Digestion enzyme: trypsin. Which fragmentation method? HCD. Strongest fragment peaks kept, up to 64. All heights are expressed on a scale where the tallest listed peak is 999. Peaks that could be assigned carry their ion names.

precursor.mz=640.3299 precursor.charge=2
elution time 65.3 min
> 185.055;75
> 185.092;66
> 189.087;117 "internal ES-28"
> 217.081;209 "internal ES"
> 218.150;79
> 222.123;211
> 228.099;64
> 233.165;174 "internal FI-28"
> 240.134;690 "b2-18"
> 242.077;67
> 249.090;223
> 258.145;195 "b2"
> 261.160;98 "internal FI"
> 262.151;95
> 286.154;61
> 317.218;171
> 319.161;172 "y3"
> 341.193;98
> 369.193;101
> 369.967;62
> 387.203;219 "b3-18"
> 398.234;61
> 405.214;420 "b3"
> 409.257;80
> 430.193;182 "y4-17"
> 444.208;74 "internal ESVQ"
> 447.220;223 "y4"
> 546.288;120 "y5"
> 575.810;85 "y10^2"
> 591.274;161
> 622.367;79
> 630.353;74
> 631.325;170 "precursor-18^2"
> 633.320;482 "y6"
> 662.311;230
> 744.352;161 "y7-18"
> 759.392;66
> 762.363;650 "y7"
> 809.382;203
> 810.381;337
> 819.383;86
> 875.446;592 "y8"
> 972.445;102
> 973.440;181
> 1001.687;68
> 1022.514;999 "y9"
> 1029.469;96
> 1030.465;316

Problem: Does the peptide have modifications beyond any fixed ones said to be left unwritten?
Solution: No modifications to list.

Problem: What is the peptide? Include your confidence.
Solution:
* EKFIESVQGDK (confidence 99%)
Likely co-fragmented peptide: M[+15.9949]TGYFAAEESR (2+, m/z 639.28): 249.090 is b2, 262.151 is y2, 591.274 is y5, 662.311 is y6, 809.382 is y7, 972.445 is y8, 1029.469 is y9